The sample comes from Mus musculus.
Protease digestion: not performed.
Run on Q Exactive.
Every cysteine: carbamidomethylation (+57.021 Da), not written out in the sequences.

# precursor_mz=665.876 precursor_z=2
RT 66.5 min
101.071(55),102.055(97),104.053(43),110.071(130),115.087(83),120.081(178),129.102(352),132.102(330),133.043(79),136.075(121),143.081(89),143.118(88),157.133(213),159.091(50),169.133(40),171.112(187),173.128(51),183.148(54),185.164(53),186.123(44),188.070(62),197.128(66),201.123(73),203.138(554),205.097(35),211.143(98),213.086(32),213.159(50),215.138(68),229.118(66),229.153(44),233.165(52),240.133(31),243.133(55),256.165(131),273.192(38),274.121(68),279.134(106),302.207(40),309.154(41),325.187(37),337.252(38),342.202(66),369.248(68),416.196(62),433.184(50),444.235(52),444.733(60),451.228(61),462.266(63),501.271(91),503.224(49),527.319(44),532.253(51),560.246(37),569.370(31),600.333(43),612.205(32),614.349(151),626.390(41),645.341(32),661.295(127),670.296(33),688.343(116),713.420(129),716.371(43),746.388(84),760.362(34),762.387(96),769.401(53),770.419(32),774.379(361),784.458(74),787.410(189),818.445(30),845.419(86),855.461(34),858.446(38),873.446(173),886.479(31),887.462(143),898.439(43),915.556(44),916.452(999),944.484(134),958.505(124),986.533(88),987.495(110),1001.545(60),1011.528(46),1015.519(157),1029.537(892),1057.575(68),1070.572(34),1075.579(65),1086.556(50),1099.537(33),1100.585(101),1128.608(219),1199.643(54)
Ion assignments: b9 = 916.452 | b10 = 1029.537 | y2 = 203.138 | y1 = 132.102 | b11 = 1128.608 | b8 = 787.410 | internal VA = 171.112 | b3 = 256.165 | b7 = 688.343 | Imm-E = 102.055 | b2 = 143.081 | internal VA-CO = 143.118 | a2 = 115.087 | Imm-C(cam) = 133.043 | internal VE-CO = 201.123 | internal EI-CO = 215.138 | y10-H2O = 1057.575 | internal IC = 274.121 | internal VEI = 342.202 | internal VE = 229.118 | y10 = 1075.579 | b4 = 416.196 | a10 = 1001.545 | internal EI = 243.133 | b12 = 1199.643 | internal IV-CO = 185.164 | b8-H2O = 769.401 | a6 = 532.253 | internal CSGK = 433.184 | internal IV = 213.159 | b5 = 503.224 | b10-H2O = 1011.528 | y9 = 915.556 | internal GK = 186.123 | b9-H2O = 898.439 | y3 = 302.207 | b6 = 560.246
Best candidate: AAICSGKVEIVAI (confidence 99%)
Modifications: only the fixed ones
Formula: C58H103N15O18S
Share of listed intensity explained: 51%
Backbone bonds with an ion: 11 of 12
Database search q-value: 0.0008